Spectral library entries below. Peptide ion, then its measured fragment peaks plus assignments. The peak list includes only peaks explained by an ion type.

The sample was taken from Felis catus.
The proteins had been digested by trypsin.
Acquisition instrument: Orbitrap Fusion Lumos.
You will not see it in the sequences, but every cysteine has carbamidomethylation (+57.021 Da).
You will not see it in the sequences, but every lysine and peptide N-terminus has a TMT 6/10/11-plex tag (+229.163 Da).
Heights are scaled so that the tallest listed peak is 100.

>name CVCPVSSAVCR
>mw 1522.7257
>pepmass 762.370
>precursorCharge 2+
#m/z (Th);intensity;Ion
875.436;100;y8
390.199;98;b1
649.297;94;b3
230.169;87;cleaved tag
1035.464;77;y9
1134.532;70;y10
489.267;45;b2
1090.515;45;b8
362.204;39;a1
175.118;39;y1
318.122;31;y2-NH3
845.418;30;b5
1019.481;24;b7
679.316;22;y6
753.364;21;p-H2O 2+
621.302;21;a3
461.272;19;a2
932.446;18;b6
1001.468;16;b7-H2O
1189.582;15;b9
505.254;12;y4
133.042;12;immonium C(cam)
858.407;10;y8-NH3
1072.500;10;b8-H2O
417.189;9;y3-NH3
592.286;9;y5
817.423;9;a5
158.092;8;y1-NH3
434.218;8;y3
335.148;7;y2
260.107;7;VC internal
345.175;6;VSSA internal
753.852;6;p-NH3 2+
Conf.: 0.99

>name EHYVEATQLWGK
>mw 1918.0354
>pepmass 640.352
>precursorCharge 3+
#m/z (Th);intensity;Ion
433.297;100;y2
619.376;97;y3
230.170;77;cleaved tag
444.227;68;b5 2+
521.264;67;b7-H2O 2+
479.746;51;b6 2+
496.272;49;b2
659.336;45;b3
330.171;36;b3 2+
732.460;35;y4
758.404;35;b4
376.276;34;y1
887.448;27;b5
136.075;25;immonium Y
331.218;24;a1
379.705;24;b4 2+
301.679;19;y3-NH3 2+
958.482;16;b6
159.092;12;immonium W
631.336;11;a3
230.113;9;TQ internal
860.520;9;y5
1187.591;9;b8
359.212;9;b1
110.071;8;immonium H
101.071;8;immonium Q
1041.519;7;b7-H2O
Conf.: 0.99

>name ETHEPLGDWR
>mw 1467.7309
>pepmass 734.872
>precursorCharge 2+
#m/z (Th);intensity;Ion
361.198;100;y2
726.361;39;b4
1108.546;25;b8
743.385;23;y6
230.170;20;cleaved tag
597.319;19;b3
175.119;15;y1
359.213;12;b1
698.365;12;a4
412.211;10;b5 2+
331.218;8;a1
460.261;8;b2
1110.534;8;y9
569.323;7;a3
363.685;7;y6-NH3 2+
344.171;6;y2-NH3
725.871;6;p-H2O 2+
1009.486;5;y8
Conf.: 0.99

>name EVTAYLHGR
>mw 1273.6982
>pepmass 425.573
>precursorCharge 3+
#m/z (Th);intensity;Ion
136.075;100;immonium Y
630.365;98;b4
369.199;91;y3
559.328;75;b3
482.283;59;y4
359.212;52;b1
458.280;51;b2
185.103;38;y3 2+
541.317;38;b3-H2O
232.140;37;y2
110.071;32;immonium H
793.427;31;b5
645.345;30;y5
175.119;25;y1
612.354;21;b4-H2O
602.370;18;a4
352.172;18;y3-NH3
765.433;15;a5
716.382;15;y6
251.150;13;LH internal
430.286;13;a2
230.170;9;cleaved tag
331.217;9;a1
195.087;9;HG internal
531.333;6;a3
241.645;6;y4 2+
465.256;5;y4-NH3
158.092;4;y1-NH3
215.113;4;y2-NH3
817.429;4;y7
414.213;4;YLH internal
223.155;3;LH-CO internal
628.319;3;y5-NH3
906.510;3;b6
323.177;2;y5 2+
112.087;2;immonium R-NH3
173.092;2;TA internal
157.108;2;y1-H2O
916.496;2;y8
Conf.: 0.99

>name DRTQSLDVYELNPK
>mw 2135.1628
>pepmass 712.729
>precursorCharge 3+
#m/z (Th);intensity;Ion
523.278;100;b7 2+
473.329;89;y2
718.865;66;b10 2+
230.170;36;cleaved tag
654.344;29;b9 2+
376.276;26;y1
1045.546;24;b7
572.811;24;b8 2+
587.372;22;y3
136.076;14;immonium Y
700.457;14;y4
832.428;13;b12 2+
707.051;12;p-NH3 3+
1144.616;11;b8
775.407;11;b11 2+
1436.728;8;b10
1091.629;8;y7
1408.727;7;a10
829.495;6;y5
237.168;6;y2 2+
293.113;6;YE internal
1307.688;6;b9
570.342;5;y3-NH3
569.361;5;y3-H2O
1028.518;5;b7-NH3
Conf.: 0.99